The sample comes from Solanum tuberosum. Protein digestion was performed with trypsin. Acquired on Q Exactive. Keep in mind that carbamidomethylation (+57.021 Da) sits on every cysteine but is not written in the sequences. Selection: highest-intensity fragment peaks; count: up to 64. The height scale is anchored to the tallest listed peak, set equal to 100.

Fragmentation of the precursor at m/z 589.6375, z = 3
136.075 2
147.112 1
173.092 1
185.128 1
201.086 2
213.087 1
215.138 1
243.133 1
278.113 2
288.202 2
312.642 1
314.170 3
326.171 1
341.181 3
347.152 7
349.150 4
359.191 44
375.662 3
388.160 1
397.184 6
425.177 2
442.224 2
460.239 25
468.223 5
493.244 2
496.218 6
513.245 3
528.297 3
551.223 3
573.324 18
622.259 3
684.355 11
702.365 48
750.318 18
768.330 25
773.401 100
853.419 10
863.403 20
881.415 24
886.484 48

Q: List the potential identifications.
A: FGGYAQSGLLAEITPDK
Conf.: 0.99

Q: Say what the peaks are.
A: 136.075 [Imm-Y], 147.112 [y1], 173.092 [int AE-CO], 185.128 [int LA], 201.086 [int AE], 213.087 [int PD], 215.138 [int IT], 243.133 [int EI], 278.113 [int GGY], 314.170 [int LAE], 341.181 [y3-H2O], 349.150 [int GGYA], 359.191 [y3], 397.184 [a4], 425.177 [b4], 442.224 [y4-H2O], 460.239 [y4], 468.223 [a5], 496.218 [b5], 573.324 [y5], 684.355 [y6-H2O], 702.365 [y6], 750.318 [b8-H2O], 768.330 [b8], 773.401 [y7], 853.419 [a9], 863.403 [b9-H2O], 881.415 [b9], 886.484 [y8]